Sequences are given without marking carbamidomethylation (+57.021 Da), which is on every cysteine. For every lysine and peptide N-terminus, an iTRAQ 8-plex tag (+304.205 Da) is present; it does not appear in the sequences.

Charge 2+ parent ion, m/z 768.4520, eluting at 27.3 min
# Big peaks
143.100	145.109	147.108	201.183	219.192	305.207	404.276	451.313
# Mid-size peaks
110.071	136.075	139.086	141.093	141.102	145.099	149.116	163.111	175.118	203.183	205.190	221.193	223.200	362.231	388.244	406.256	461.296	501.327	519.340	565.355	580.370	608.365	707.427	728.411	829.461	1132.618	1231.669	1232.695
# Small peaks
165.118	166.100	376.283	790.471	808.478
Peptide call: VGFVTYNK
ID confidence: 0.99
Could also be: none close
PTMs: only the fixed ones; Monoisotopic mass: 1534.8969 Da; Error: -4.8 ppm; Explained intensity: 36%; Bond coverage: 7 of 7; Order not fixed by the main ion series: none
Assignments: 136.075: Y immonium, 305.207: intact tag, 376.283: a1, 404.276: b1, 451.313: y1, 461.296: b2, 565.355: y2, 580.370: a3, 608.365: b3, 707.427: b4, 728.411: y3, 790.471: b5-H2O, 808.478: b5, 829.461: y4, 1132.618: y7

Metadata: Peptides were generated by digestion with trypsin. Acquired on Q Exactive.